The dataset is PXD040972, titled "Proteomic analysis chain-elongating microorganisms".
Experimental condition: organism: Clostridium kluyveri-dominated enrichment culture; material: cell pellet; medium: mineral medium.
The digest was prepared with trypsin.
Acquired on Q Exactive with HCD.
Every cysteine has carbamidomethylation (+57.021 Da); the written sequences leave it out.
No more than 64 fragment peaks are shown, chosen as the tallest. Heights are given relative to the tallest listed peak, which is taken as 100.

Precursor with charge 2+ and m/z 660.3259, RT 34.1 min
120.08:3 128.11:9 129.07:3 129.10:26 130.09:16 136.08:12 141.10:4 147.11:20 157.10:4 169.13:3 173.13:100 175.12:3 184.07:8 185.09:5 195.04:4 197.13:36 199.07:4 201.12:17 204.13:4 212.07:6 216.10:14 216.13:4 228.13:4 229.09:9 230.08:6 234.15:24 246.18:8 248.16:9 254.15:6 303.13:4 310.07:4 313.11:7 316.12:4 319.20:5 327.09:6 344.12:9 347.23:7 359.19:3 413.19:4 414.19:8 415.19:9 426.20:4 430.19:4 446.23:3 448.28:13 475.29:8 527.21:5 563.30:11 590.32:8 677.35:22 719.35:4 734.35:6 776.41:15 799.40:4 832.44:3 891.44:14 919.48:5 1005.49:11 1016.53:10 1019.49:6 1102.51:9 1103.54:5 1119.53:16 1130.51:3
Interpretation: SINNDVNDTISK [99%]
Modified residues: none
Elemental formula: C53H90N16O23
Calculated monoisotopic mass: 1318.6365 Da
Precursor error: +0.6 ppm
Explained intensity: 58%
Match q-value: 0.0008
Neutral mass: 1318.637 Da
Ion assignments:
120.08 3 ?
128.11 9 ?
129.07 3 ?
129.10 26 y1-H2O
130.09 16 y1-NH3
136.08 12 ?
141.10 4 ?
147.11 20 y1
157.10 4 ?
169.13 3 ?
173.13 100 a2
175.12 3 ?
184.07 8 ?
185.09 5 ?
195.04 4 ?
197.13 36 ?
199.07 4 ?
201.12 17 b2
204.13 4 ?
212.07 6 ?
216.10 14 ?
216.13 4 y2-H2O
228.13 4 internal-IN
229.09 9 internal-NN
230.08 6 internal-ND
234.15 24 y2
246.18 8 ?
248.16 9 ?
254.15 6 ?
303.13 4 ?
310.07 4 ?
313.11 7 ?
316.12 4 ?
319.20 5 ?
327.09 6 ?
344.12 9 internal-NND
347.23 7 y3
359.19 3 ?
413.19 4 ?
414.19 8 ?
415.19 9 ?
426.20 4 ?
430.19 4 internal-VNDT
446.23 3 y8^2
448.28 13 y4
475.29 8 ?
527.21 5 b5-NH3
563.30 11 y5
590.32 8 ?
677.35 22 y6
719.35 4 ?
734.35 6 ?
776.41 15 y7
799.40 4 ?
832.44 3 ?
891.44 14 y8
919.48 5 ?
1005.49 11 y9
1016.53 10 ?
1019.49 6 ?
1102.51 9 y10-NH3
1103.54 5 ?
1119.53 16 y10
1130.51 3 ?